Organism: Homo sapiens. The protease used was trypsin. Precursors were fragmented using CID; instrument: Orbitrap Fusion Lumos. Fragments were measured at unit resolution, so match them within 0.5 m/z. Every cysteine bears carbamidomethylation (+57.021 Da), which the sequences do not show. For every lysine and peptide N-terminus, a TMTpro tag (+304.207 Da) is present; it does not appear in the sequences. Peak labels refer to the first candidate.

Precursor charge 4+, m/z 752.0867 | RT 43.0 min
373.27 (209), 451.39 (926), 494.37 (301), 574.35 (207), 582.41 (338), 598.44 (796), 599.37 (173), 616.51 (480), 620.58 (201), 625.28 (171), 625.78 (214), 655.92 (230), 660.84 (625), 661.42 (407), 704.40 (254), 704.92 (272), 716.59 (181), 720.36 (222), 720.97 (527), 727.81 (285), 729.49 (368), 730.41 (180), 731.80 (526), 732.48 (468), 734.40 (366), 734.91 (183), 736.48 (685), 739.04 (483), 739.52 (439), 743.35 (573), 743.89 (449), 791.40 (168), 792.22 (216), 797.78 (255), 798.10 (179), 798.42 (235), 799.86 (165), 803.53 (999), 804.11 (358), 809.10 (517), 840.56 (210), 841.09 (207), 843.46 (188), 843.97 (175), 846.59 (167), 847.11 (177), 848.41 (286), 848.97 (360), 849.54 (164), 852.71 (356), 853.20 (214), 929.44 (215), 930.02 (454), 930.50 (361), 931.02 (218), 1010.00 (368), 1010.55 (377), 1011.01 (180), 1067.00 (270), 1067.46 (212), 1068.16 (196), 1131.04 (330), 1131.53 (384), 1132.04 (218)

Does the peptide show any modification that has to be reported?
Yes. On the peptide: oxidation on M19 and oxidation on M20.

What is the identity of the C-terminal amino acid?
Lysine, symbol K.

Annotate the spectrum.
| m/z | ion |
|---|---|
| 451.39 | y1 +K |
| 598.44 | y2 +M[Oxidation] |
| 373.27 | y3^2 +M[Oxidation] |
| 494.37 | y5^2 +NQ |
| 574.35 | y6^2 +C |
| 655.92 | y7^2 +Y |
| 799.86 | y10^2 +SSN |
| 843.46 | y11^2 +S |
| 625.28 | b9^2 |
| 660.84 | b10^2 +A |
| 704.40 | b11^2 +S |
| 848.41 | b14^2 +SSN |
| 930.02 | b15^2 +Y |
| 1010.00 | b16^2 +C |
| 1067.00 | b17^2 +N |
| 1131.04 | b18^2 +Q |
| 798.42 | b4-H2O |
| 599.37 | y2 M+1 |

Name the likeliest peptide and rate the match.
{"QHMDSSTSAASSSNYCNQM[Oxidation]M[Oxidation]K": "99%"}

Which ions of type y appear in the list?
y1, y2, y3, y5, y6, y7, y10 and y11.

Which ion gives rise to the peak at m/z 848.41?
That peak, m/z 848.41, is b14^2: the first 14 residues (QHMDSSTSAASSSN), charge 2+.

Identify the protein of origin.
Ribonuclease pancreatic (RNASE1, P61823, Bos taurus), residues 37 to 57.

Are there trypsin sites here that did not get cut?
Count: 0.